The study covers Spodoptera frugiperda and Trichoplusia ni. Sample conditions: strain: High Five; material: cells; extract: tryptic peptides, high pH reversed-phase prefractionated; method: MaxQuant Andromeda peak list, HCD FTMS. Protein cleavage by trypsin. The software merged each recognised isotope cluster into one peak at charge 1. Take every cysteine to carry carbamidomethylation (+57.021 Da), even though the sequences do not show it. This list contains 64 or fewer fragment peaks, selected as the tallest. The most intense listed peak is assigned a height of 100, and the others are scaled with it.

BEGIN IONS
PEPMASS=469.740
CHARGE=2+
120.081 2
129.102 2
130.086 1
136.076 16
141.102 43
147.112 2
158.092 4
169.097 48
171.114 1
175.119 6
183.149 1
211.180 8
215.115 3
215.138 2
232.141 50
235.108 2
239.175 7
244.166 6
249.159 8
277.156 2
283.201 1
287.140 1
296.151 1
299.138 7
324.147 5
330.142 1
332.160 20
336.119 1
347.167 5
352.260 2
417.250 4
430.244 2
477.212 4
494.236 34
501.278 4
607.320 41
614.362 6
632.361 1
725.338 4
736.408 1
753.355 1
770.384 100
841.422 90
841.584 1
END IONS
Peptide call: PAYIFDGR
P(correct): 99%
Mods: none; Formula: C44H63N11O12; Precursor neutral mass: 937.465 Da; Residues the ladder does not order: none
Peak identities:
120.081 Imm-F
136.076 Imm-Y
141.102 a2
158.092 y1-NH3
169.097 b2
175.119 y1
215.115 y2-NH3
232.141 y2
235.108 int. AY
249.159 int. YI-CO
277.156 int. YI
330.142 y3-NH3
332.160 b3
347.167 y3
477.212 y4-NH3
494.236 y4
607.320 y5
753.355 y6-NH3
770.384 y6
841.422 y7